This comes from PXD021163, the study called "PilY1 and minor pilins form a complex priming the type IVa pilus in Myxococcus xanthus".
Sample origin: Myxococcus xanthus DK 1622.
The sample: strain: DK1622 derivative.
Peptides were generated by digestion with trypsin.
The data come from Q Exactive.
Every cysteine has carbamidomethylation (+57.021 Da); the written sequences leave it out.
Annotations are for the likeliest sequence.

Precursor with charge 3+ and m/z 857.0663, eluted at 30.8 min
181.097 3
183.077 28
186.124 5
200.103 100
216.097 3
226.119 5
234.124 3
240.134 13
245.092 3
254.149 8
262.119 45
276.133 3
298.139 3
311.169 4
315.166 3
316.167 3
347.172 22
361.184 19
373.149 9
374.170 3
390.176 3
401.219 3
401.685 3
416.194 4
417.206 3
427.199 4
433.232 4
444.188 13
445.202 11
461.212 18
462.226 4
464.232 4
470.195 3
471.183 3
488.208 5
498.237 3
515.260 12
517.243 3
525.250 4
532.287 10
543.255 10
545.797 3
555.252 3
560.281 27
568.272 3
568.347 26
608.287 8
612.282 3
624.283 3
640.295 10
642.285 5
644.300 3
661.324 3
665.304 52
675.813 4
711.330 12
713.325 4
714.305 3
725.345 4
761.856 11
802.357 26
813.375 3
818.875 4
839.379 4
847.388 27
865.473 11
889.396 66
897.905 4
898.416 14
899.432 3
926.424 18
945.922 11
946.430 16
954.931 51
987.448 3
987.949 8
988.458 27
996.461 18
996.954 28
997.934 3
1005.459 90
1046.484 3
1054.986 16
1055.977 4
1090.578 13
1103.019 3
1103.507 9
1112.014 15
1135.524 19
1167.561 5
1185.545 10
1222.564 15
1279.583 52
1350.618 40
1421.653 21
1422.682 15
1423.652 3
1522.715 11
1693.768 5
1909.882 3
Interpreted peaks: 464.232 = y4, 276.133 = y5 2+, 608.287 = y6, 665.304 = y7, 802.357 = y8, 401.685 = y8 2+, 889.396 = y9, 445.202 = y9 2+, 988.458 = y10, 1135.524 = y11, 568.272 = y11 2+, 1222.564 = y12, 1279.583 = y13, 640.295 = y13 2+, 1350.618 = y14, 675.813 = y14 2+, 1421.653 = y15, 711.330 = y15 2+, 1522.715 = y16, 761.856 = y16 2+, 818.875 = y17 2+, 1693.768 = y18, 847.388 = y18 2+, 897.905 = y19 2+, 926.424 = y20 2+, 954.931 = y21 2+, 1005.459 = y22 2+, 1054.986 = y23 2+, 1112.014 = y24 2+, 1185.545 = y25 2+, 200.103 = b2, 347.172 = b3, 461.212 = b4, 560.281 = b5, 661.324 = b6, 390.176 = y3-NH3, 945.922 = y21-H2O 2+, 946.430 = y21-NH3 2+, 996.461 = y22-H2O 2+, 996.954 = y22-NH3 2+, 1046.484 = y23-NH3 2+, 1103.019 = y24-H2O 2+, 1103.507 = y24-NH3 2+, 183.077 = b2-NH3, 444.188 = b4-NH3, 543.255 = b5-NH3, 644.300 = b6-NH3, 532.287 = a5, 216.097 = int. NT, 234.124 = int. FN-CO, 262.119 = int. FN, 315.166 = int. NVT, 361.184 = int. FNV
Peptide call: AQFNVTGGTGNTAAGSFVSHGGSGTMR
Estimated confidence: 0.99
Other contenders: -
Mods: none
Monoisotopic mass: 2568.1775 Da
Explained intensity: 80%
Protein match: TonB-dependent receptor (MXAN_6044, Q1CZJ4)
Measured neutral mass: 2568.177 Da